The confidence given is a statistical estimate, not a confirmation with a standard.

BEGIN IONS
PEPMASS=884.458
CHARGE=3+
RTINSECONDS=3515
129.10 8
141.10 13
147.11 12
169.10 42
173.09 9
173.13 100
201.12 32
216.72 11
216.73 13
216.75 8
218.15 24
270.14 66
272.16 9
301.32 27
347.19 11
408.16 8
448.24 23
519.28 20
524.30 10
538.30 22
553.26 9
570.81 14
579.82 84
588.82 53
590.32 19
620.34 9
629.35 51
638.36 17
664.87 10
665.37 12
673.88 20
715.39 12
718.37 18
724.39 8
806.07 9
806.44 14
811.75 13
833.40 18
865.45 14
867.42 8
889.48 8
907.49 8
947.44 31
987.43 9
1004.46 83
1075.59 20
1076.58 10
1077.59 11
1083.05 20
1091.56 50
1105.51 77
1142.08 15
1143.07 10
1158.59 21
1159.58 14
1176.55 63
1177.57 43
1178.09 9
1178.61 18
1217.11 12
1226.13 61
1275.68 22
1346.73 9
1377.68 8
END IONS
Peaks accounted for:
y1-H2O	129.10
int PA-CO	141.10
y1	147.11
int PA	169.10
int AT	173.09
a2	173.13
b2	201.12
y2	218.15
int PAT	270.14
int TVA	272.16
y3	347.19
y4	448.24
y5	519.28
y11++	553.26
y6	590.32
b13-H2O++	629.35
b13++	638.36
y7	718.37
y8	833.40
y9	947.44
y10-NH3	987.43
y10	1004.46
y22-NH3++	1083.05
y22++	1091.56
y11	1105.51
y23++	1142.08
y12	1176.55
y25-H2O++	1217.11
y25++	1226.13
y26++	1275.68
Possible peptides:
1. TVPATPPRTGSPLTVATGNDQAATEAK	98%
Formula: C112H187N33O41
Intensity explained: 62%
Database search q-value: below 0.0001
From protein: SH3-containing GRB2-like protein 3-interacting protein 1 (Sgip1, Q8VD37)
Location: 255-281
Order not shown by the fragments: P3-A4, P6-L13, T14-V15

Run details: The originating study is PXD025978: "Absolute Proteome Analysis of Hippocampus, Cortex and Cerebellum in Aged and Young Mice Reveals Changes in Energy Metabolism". Sample origin: Mus musculus. Sample conditions: strain: C57BL/10J; extract: SDS lysate, MED FASP LysC and trypsin digest. Peptides were generated by digestion with trypsin. For these measurements the instrument was Q Exactive HF and fragmentation was done by HCD.